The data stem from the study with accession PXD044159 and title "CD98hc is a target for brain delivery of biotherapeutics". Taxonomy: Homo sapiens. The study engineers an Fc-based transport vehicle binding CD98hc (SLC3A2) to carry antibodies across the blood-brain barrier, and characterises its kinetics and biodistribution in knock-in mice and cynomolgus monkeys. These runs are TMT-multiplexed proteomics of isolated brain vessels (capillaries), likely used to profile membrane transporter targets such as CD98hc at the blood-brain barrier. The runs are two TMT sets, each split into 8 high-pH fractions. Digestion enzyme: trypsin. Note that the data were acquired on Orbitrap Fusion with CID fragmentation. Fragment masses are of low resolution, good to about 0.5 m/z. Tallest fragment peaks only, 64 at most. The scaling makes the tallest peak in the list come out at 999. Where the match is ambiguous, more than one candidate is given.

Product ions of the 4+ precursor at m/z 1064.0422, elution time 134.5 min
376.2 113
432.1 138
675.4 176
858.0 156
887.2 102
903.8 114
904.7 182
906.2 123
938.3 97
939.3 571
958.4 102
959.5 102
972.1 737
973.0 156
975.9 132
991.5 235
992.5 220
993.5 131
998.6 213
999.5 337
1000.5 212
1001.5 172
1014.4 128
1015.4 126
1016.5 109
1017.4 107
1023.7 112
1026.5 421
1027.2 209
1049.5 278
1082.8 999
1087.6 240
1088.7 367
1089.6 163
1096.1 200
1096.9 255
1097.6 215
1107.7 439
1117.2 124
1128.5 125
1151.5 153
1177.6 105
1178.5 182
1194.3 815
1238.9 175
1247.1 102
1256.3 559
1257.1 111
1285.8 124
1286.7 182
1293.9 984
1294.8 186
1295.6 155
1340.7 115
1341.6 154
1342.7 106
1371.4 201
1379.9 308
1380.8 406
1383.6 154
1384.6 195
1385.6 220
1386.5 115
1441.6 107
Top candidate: [+229.1629]-AAVYQPQPHPQPPPYGHC[+57.0215]VTDSGVVYSVGMQWLK[+229.1629] picked at isotope +1 (confidence 35%); something else (confidence 65%)
Measured neutral mass: 4252.140 Da (M+1 peak)
Peak annotations: 376.2 -> y1; 675.4 -> y3; 991.5 -> y6; 1340.7 -> y9; 999.5 -> y16^2; 1128.5 -> b18^2; 1285.8 -> b21^2; 959.5 -> a7; 1177.6 -> y8 or b19^2